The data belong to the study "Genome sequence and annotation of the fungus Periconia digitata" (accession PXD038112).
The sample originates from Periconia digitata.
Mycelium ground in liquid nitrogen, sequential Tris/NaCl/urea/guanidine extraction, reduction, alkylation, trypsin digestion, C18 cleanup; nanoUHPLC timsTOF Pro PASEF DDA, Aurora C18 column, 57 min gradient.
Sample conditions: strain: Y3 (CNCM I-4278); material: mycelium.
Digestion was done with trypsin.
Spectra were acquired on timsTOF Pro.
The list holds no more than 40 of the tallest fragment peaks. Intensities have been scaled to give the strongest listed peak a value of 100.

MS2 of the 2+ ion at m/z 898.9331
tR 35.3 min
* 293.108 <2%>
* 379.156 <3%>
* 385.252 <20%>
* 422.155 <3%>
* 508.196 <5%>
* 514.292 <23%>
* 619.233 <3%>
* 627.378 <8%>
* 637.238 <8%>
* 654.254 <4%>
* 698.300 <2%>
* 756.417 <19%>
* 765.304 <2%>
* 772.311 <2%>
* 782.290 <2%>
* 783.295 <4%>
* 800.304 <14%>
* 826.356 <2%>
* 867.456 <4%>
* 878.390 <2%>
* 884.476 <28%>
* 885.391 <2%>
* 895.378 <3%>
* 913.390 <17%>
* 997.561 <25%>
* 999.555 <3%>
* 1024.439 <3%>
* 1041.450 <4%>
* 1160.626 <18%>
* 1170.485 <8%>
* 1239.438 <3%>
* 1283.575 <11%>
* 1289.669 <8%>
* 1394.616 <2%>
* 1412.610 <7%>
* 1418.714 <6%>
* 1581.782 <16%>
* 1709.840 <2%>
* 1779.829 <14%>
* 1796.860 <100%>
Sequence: SQYEEYLQELEPIR - 99%
Chemical formula: C80H121N19O28; Calculated mass: 1795.8628 Da; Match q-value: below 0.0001; From protein: Cytochrome c oxidase subunit 6, mitochondrial (PDIGIT_LOCUS3078, A0A9W4U654); Species: Periconia digitata
Peaks accounted for: 379.156 = b3; 385.252 = y3; 422.155 = int YEE; 508.196 = b4; 514.292 = y4; 619.233 = b5-H2O; 627.378 = y5; 637.238 = b5; 756.417 = y6; 772.311 = a6; 782.290 = b6-H2O; 783.295 = b6-NH3; 800.304 = b6; 867.456 = y7-NH3; 884.476 = y7; 885.391 = a7; 895.378 = b7-H2O; 913.390 = b7; 997.561 = y8; 1024.439 = b8-NH3; 1041.450 = b8; 1160.626 = y9; 1170.485 = b9; 1283.575 = b10; 1289.669 = y10; 1394.616 = b11-H2O; 1412.610 = b11; 1418.714 = y11; 1581.782 = y12; 1709.840 = y13; 1796.860 = precursor